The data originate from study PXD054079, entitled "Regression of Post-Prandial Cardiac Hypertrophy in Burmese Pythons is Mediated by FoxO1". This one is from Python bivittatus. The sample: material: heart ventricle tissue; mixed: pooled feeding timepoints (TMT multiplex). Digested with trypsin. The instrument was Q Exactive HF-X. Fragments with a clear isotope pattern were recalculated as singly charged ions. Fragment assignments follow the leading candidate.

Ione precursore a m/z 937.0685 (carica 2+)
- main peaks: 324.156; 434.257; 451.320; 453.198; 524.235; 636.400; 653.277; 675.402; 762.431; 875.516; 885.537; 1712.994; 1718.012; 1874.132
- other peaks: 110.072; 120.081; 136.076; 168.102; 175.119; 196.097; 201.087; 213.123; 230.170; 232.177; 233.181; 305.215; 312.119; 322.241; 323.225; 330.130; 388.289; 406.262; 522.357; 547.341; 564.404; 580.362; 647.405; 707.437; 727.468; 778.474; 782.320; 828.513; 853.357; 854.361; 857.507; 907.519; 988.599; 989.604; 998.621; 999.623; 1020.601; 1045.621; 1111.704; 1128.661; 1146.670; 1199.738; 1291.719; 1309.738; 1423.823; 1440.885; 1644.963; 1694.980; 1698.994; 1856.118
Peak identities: 451.320: y1, 564.404: y2, 727.468: y3, 828.513: y4, 885.537: y5, 998.621: y6, 1111.704: y7, 434.257: b1, 547.341: b2, 675.402: b3, 762.431: b4, 875.516: b5, 988.599: b6, 1045.621: b7, 1146.670: b8, 1309.738: b9, 857.507: b5-H2O, 1128.661: b8-H2O, 1291.719: b9-H2O, 406.262: a1, 647.405: a3, 136.076: imm Y, 305.215: whole tag
Putative peptide: (+304.21)-ELQSLLGTYLK(+304.21)
Certainty: 99%
PTMs: a TMTpro tag on the N-terminus and a TMTpro tag on K11
Calculated mass: 1872.1217 Da
Precursor error: +0.4 ppm
Matched intensity: 38%
Protein match: Rho guanine nucleotide exchange factor 6 isoform X1 (ARHGEF6, A0A9F2KW89)
Protein's organism: Python bivittatus
Neutral mass: 1872.122 Da